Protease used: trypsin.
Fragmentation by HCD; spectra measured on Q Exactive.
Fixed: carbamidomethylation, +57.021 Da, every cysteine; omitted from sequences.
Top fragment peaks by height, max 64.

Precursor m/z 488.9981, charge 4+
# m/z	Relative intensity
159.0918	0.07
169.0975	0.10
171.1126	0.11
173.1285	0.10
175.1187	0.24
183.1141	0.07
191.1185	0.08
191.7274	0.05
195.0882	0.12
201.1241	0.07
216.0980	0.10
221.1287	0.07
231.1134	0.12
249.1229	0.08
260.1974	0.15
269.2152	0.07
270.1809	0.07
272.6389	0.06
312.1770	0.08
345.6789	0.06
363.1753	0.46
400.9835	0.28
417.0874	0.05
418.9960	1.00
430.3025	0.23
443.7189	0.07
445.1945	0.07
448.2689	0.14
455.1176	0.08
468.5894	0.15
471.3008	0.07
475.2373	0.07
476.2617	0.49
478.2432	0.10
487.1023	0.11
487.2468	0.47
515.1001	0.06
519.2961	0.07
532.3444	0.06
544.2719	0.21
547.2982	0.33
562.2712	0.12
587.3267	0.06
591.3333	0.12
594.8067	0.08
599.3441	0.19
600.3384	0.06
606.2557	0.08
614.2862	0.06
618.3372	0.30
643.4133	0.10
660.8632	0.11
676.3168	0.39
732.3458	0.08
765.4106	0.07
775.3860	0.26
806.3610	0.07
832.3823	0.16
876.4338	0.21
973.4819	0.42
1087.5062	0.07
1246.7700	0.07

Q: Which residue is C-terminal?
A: R (arginine).

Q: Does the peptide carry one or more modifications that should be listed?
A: No, nothing to report.

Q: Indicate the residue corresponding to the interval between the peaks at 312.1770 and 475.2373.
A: gap=163.0603; residue=tyrosine (Y); residue mass=163.0633

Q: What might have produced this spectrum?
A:
1. HGPAIAAFTNPTVNSYHR [99%]

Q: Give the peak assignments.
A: 169.0975: PA internal; 173.1285: TV-CO internal; 175.1187: y1+; 183.1141: TV-H2O internal; 195.0882: b2+; 201.1241: TV internal; 216.0980: TN internal; 221.1287: FT-CO internal; 231.1134: FT-H2O internal; 249.1229: FT internal; 272.6389: y4-H2O++; 312.1770: y2+; 363.1753: b4+; 448.2689: a5+; 475.2373: y3+; 476.2617: b5+; 478.2432: y8-H2O++; 487.2468: y8++; 544.2719: y9++; 547.2982: b6+; 562.2712: y4+; 618.3372: b7+; 676.3168: y5+; 765.4106: b8+; 775.3860: y6+; 876.4338: y7+; 973.4819: y8+

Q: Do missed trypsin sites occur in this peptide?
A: Zero missed sites.

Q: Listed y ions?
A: y1, y2, y3, y4, y5, y6, y7, y8 and y9.